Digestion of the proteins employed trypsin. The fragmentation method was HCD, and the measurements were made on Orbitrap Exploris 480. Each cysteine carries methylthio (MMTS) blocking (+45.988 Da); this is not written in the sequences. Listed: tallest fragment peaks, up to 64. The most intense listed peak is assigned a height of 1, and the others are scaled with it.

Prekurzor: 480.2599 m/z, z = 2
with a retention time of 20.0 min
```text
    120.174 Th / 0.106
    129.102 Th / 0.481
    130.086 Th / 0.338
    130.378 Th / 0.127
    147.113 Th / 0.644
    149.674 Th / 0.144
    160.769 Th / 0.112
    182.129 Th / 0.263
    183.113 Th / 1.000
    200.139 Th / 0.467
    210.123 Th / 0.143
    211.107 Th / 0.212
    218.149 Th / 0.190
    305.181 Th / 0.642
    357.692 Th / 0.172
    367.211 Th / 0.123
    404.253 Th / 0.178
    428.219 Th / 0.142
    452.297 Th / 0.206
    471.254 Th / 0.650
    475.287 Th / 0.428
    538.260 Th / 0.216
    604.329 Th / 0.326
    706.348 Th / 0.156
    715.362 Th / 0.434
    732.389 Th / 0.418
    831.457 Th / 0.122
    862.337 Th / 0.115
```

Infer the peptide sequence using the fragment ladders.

The neutral mass of the precursor (m/z 480.2599, 2+) is 958.505 Da.

From the C-terminus, the y series, with water plus one proton (19.018) as its origin:
y1 147.113: +128.095 = K
y2 218.149: +71.036 = A
y3 305.181: +87.032 = S
y4 404.253: +99.072 = V
y5 475.287: +71.034 = A
y6 604.329: +129.042 = E
y7 732.389: +128.060 = Q
y8 831.457: +99.068 = V
What remains between the final y ion and the whole peptide (MH+)? 128.06 = Q

The match is the peptide QVQEAVSAK. Its calculated mass is 958.508 Da.

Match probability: 99%
Ions assigned:
129.102,y1-H2O
130.086,y1-NH3
147.113,y1
200.139,a2
210.123,b2-H2O
211.107,b2-NH3
218.149,y2
305.181,y3
357.692,y7-H2O++
404.253,y4
471.254,precursor-H2O++
475.287,y5
538.260,b5-H2O
604.329,y6
715.362,y7-NH3
732.389,y7
831.457,y8